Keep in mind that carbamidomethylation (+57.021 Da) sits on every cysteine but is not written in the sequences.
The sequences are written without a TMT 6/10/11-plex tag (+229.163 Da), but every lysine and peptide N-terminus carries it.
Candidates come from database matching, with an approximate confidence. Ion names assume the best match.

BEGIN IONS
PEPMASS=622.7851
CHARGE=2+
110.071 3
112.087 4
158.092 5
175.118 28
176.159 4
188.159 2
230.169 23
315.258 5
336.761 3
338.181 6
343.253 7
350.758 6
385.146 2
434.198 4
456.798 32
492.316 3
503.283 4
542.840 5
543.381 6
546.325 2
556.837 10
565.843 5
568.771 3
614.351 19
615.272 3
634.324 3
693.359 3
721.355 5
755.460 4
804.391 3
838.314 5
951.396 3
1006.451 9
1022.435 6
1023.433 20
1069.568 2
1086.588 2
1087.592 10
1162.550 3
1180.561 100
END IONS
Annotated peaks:
y1 +R	175.118
b1 +L	343.253
b2 +C	503.283
b3 +M	634.324
b4 +S	721.355
y1-NH3	158.092
y7-CH4SO	838.314
b5-CH4SO	804.391
b7-CH4SO	1006.451
a1	315.258
a4	693.359
imm. R-NH3	112.087
whole tag	230.169
Possible peptides:
- LCMSM[+15.9949]SDR: very strong, 98%
Modifications: oxidation on M5
Molecular formula: C45[13C]4H86N13[15N]O17S3
Precursor mass error: -0.4 ppm
Intensity explained: 28%
Backbone bonds with an ion: 5 of 7
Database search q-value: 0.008
Protein match: EF-hand domain-containing protein (NEMVEDRAFT_v1g184228, A7S0P5)
Location: 102-109
Protein's organism: Nematostella vectensis
Neutral mass: 1243.556 Da
Stretches of unproven order: M5-D7

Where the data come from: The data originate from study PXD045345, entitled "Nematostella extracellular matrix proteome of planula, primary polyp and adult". The specimen is from Nematostella vectensis. Conditions of this sample: material: decellularized mesoglea (extracellular matrix). The sample was digested using trypsin. Data acquired on Q Exactive.